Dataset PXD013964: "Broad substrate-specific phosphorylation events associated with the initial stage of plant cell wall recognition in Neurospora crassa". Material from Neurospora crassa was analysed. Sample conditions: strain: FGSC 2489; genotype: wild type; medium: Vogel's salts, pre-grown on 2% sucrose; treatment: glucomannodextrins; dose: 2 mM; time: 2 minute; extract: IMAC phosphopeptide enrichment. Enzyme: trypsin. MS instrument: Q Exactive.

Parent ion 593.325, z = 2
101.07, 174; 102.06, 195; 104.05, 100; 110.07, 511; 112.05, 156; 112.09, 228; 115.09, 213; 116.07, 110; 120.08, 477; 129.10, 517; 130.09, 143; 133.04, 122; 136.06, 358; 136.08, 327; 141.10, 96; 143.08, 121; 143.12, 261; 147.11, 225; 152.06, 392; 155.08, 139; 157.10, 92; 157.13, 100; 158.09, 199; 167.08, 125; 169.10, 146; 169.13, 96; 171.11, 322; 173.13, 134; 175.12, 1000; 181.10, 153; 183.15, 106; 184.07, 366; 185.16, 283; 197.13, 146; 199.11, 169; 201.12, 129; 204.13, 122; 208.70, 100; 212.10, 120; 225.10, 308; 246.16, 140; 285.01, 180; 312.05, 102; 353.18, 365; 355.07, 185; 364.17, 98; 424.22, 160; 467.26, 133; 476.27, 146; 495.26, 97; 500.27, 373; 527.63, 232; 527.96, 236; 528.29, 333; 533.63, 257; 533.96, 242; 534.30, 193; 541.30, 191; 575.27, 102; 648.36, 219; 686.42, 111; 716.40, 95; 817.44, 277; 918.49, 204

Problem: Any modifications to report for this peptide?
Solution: The answer is no.

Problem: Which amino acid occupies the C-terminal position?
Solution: Residue: arginine (R).

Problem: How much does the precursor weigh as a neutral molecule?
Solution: 1184.635 Da, calculated as (m/z − 1.00728) × 2.

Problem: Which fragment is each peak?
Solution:
102.06 → imm(E)
112.09 → imm(R-17)
143.12 → a2
158.09 → y1-17
171.11 → b2
175.12 → y1
541.30 → b6
716.40 → y6
817.44 → y7
918.49 → y8

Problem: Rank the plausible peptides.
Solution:
1. GIPTTAELIDR | firm, 99%